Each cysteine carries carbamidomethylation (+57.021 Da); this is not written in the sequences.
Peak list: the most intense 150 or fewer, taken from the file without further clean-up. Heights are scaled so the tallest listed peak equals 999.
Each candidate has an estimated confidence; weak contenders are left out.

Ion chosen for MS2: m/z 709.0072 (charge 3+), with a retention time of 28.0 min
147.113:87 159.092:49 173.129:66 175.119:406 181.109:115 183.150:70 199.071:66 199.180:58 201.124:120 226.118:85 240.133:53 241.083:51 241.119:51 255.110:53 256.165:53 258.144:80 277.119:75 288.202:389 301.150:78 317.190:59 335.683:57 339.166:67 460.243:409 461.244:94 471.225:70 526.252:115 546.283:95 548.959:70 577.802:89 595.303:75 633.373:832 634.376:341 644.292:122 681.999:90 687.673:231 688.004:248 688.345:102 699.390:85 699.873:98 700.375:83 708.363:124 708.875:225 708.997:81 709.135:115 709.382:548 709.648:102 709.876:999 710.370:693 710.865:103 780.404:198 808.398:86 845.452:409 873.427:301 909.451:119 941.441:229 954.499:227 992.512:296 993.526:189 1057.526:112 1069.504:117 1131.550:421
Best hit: EKDRDPEAQFEM[Oxidation]PYVVR
Certainty: 99%
Mass error: +2.4 ppm; Share of listed intensity explained: 33%; Bond coverage: 8 of 16; From protein: Protein arginine N-methyltransferase 5 (PRMT5, O14744); Organism: Homo sapiens
Peak labels: y1 at 175.12, y5 at 633.37, y5²⁺ at 317.19, y6 at 780.40, y7 at 909.45, b2 at 258.14, b5 at 644.29, b8 at 941.44, b8²⁺ at 471.23, b9 at 1069.50, y7-CH4SO at 845.45, b2-H2O at 240.13, b2-NH3 at 241.12, b9-H2O²⁺ at 526.25, prec-CH4SO³⁺ at 687.67, y5+i at 634.38, prec-CH4SO³⁺+i at 688.00

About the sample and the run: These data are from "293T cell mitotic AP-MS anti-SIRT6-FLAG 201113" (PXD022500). Origin (species): Homo sapiens. The sample: strain: HEK293T; material: cells; treatment: paclitaxel (mitotic arrest); time: mitosis; medium: DMEM with 10% fetal bovine serum; extract: anti-FLAG immunoprecipitation, in-gel digest. The digestion used trypsin. Instrument: Q Exactive HF, HCD.